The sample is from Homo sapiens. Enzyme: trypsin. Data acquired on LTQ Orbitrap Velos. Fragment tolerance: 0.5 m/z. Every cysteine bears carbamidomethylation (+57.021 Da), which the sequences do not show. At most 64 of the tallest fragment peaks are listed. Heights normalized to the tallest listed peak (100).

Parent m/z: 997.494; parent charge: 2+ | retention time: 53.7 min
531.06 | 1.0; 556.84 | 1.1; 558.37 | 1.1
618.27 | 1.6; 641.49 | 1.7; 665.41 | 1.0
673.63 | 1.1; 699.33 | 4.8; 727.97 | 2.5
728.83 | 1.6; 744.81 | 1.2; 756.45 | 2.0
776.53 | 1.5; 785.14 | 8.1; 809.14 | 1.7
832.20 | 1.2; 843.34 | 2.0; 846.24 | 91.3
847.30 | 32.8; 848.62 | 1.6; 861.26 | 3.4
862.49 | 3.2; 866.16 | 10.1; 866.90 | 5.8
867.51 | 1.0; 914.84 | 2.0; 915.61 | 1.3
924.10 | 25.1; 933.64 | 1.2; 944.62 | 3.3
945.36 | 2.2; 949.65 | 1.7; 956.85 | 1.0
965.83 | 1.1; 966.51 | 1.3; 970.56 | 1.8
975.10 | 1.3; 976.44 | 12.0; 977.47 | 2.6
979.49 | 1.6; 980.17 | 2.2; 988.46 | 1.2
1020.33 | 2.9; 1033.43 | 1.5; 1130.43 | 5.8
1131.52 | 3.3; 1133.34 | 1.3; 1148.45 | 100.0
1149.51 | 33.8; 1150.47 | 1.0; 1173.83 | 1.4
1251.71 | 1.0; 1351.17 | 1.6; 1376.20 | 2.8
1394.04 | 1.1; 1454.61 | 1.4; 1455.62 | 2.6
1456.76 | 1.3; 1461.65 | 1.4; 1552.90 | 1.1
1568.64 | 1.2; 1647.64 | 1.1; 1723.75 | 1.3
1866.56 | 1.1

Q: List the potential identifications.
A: KAASFLKDDGDPPLLYDE, 0.99

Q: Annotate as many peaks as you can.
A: b15²⁺ = 785.14, b8-H2O = 843.34, y7 = 846.24, y7+i = 847.30, b8 = 861.26, b16²⁺ = 866.16, b17-H2O²⁺ = 914.84, b17²⁺ = 924.10, b9 = 976.44, b9+i = 977.47, b11-H2O = 1130.43, b11 = 1148.45, b11+i = 1149.51, b14 = 1455.62, b14+i = 1456.76

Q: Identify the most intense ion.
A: It is b11 at m/z 1148.45: the first 11 residues (KAASFLKDDGD), charge 1+.

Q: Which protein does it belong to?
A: Serine/threonine-protein kinase RIO3 (RIOK3, O14730), residues 502 to 519.

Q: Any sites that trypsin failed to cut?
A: After K1 and K7; 2 in total.

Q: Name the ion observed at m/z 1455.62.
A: You are looking at b14 at m/z 1455.62, which corresponds to the first 14 residues (KAASFLKDDGDPPL), charge 1+.